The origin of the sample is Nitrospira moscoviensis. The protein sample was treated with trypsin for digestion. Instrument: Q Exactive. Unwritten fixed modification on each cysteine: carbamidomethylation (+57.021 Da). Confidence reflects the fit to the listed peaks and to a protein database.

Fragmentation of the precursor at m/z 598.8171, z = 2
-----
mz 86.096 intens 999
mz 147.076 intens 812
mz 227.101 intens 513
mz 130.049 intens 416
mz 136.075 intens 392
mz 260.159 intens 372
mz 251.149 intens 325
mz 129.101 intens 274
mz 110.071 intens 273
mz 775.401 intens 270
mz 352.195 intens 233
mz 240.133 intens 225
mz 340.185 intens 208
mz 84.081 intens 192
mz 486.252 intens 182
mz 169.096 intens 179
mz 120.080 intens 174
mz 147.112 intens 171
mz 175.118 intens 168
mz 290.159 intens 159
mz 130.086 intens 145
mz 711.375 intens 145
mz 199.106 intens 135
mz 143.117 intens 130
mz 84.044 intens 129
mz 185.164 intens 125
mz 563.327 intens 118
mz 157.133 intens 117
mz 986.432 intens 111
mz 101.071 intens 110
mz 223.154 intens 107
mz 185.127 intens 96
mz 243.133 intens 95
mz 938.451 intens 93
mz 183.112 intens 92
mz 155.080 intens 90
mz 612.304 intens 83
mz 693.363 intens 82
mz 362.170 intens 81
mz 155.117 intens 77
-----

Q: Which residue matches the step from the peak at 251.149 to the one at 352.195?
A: The gap is 101.046, which matches threonine (T), residue mass 101.048.

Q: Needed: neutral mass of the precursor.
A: The value is 1195.620 Da, the product of (m/z − 1.00728) and 2.

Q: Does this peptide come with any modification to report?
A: Negative.

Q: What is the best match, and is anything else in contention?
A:
  HLTPYVPELQ	0.99

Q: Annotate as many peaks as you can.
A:
  147.076 y1
  260.159 y2
  486.252 y4
  251.149 b2
  352.195 b3
  612.304 b5
  711.375 b6
  130.049 y1-NH3
  243.133 y2-NH3
  693.363 b6-H2O
  223.154 a2
  199.106 internal TP
  227.101 internal PE
  340.185 internal PEL
  362.170 internal TPY
  84.044 imm. E-H2O
  86.096 imm. L/I
  101.071 imm. Q
  110.071 imm. H
  136.075 imm. Y

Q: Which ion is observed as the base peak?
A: The m/z 86.096 peak is imm. L/I, meaning the immonium ion of leucine or isoleucine.

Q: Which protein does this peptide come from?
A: Putative Phosphotransferase (NITMOv2_3741, A0A0K2GHM3), residues 358 to 367.

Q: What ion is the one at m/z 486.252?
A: What appears at m/z 486.252 is y4, namely the last 4 residues (PELQ), charge 1+.

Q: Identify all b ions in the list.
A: b2, b3, b5 and b6.